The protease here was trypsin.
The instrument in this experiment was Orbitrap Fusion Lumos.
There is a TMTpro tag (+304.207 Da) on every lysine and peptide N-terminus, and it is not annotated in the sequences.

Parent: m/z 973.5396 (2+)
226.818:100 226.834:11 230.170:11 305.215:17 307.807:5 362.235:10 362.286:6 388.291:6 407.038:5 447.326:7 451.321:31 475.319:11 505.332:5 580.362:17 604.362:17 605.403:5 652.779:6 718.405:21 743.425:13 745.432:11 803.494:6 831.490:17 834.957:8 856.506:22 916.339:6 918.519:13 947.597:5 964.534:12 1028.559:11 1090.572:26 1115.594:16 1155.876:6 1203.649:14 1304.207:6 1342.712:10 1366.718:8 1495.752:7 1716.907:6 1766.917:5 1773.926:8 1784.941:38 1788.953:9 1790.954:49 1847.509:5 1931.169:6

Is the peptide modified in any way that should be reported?
No, nothing to report.

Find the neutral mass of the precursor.
From (m/z − 1.00728) × 2 we get 1945.065 Da.

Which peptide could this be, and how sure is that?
{"GLENLSGDLYEK": "99%"}

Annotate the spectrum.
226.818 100 unassigned
226.834 11 unassigned
230.170 11 unassigned
305.215 17 cleaved tag
307.807 5 unassigned
362.235 10 b1
362.286 6 unassigned
388.291 6 unassigned
407.038 5 unassigned
447.326 7 a2
451.321 31 y1
475.319 11 b2
505.332 5 unassigned
580.362 17 y2
604.362 17 b3
605.403 5 unassigned
652.779 6 unassigned
718.405 21 b4
743.425 13 y3
745.432 11 unassigned
803.494 6 a5
831.490 17 b5
834.957 8 unassigned
856.506 22 y4
916.339 6 unassigned
918.519 13 b6
947.597 5 unassigned
964.534 12 precursor-H2O++
1028.559 11 y6
1090.572 26 b8
1115.594 16 y7
1155.876 6 unassigned
1203.649 14 b9
1304.207 6 unassigned
1342.712 10 y9
1366.718 8 b10
1495.752 7 b11
1716.907 6 unassigned
1766.917 5 unassigned
1773.926 8 unassigned
1784.941 38 unassigned
1788.953 9 unassigned
1790.954 49 unassigned
1847.509 5 unassigned
1931.169 6 unassigned

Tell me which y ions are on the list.
y1, y2, y3, y4, y6, y7 and y9.

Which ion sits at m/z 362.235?
m/z 362.235 is b1: the first residue (G), charge 1+.

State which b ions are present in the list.
b1, b2, b3, b4, b5, b6, b8, b9, b10 and b11.

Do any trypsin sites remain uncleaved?
None present.